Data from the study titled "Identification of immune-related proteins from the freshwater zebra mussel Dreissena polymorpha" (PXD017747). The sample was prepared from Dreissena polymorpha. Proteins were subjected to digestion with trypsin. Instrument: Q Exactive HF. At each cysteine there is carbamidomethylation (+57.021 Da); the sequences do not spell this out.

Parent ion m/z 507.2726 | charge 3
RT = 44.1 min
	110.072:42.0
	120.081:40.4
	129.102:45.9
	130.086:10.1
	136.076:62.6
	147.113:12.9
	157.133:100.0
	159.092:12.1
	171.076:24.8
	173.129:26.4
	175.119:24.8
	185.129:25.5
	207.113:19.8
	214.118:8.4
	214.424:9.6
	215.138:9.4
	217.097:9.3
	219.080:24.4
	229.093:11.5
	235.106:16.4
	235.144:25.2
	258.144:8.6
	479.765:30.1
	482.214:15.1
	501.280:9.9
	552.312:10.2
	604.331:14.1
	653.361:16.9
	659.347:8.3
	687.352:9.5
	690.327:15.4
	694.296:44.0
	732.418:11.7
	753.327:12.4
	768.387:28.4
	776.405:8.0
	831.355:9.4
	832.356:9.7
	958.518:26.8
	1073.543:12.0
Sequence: LAYVDPEKSLQEK (firm)
Monoisotopic mass: 1518.7930 Da
Precursor mass error: +2.0 ppm
Share of listed intensity explained: 43%
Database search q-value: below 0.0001
From protein: STI1/HOP DP domain-containing protein (DPMN_087679, A0A9D4QVU0)
Species: Dreissena polymorpha
Measured neutral mass: 1518.796 Da
Residues the ladder does not order: L1-A2, Y3-V4, E7-K8, S9-E12
Peak labels: 129.102 (y1-H2O+), 130.086 (y1-NH3+), 136.076 (imm Y), 147.113 (y1+), 157.133 (a2+), 185.129 (b2+), 258.144 (y2-H2O+), 479.765 (y8++), 604.331 (y5+), 659.347 (b6+), 687.352 (b12++), 958.518 (y8+), 1073.543 (y9+)